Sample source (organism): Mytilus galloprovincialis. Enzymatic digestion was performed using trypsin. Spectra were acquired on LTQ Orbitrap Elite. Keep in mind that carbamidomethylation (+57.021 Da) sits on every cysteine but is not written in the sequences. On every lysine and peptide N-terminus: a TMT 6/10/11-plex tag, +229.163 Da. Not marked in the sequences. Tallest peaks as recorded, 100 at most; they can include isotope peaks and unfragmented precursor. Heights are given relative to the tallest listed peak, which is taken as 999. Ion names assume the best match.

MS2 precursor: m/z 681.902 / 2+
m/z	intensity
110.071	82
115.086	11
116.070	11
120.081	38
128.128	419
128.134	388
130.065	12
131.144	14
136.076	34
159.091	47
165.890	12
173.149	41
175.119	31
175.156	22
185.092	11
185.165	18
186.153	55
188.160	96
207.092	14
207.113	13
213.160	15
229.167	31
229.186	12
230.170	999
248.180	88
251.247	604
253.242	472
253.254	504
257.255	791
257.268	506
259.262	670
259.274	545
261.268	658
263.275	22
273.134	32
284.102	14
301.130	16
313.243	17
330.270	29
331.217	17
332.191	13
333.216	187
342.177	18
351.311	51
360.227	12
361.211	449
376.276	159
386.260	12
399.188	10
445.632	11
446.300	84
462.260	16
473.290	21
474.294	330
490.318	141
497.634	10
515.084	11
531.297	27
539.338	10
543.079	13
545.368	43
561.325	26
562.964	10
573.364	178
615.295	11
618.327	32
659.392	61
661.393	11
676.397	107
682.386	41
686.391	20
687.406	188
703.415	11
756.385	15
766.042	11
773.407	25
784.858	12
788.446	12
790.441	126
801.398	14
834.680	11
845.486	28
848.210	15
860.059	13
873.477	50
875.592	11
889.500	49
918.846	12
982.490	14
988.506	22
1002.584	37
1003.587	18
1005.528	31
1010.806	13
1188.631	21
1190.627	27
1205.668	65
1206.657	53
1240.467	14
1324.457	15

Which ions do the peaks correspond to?
- y1 +K, 376.276
- y2 +N, 490.318
- y3 +W, 676.397
- y4 +N, 790.441
- y5 +V, 889.500
- y6 +L, 1002.584
- b1 +M, 361.211
- b2 +L, 474.294
- b3 +V, 573.364
- b4 +N, 687.406
- b5 +W, 873.477
- y2-NH3, 473.290
- y4-NH3, 773.407
- a1, 333.216
- a2, 446.300
- a3, 545.368
- a5, 845.486
- immonium W, 159.091
- tag ion, 230.170
- tag reporter, 128.128
- tag reporter, 128.134
- tag reporter, 131.144
- y6 isotope, 1003.587

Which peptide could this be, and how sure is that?
MLVNWNK
Confidence: 0.99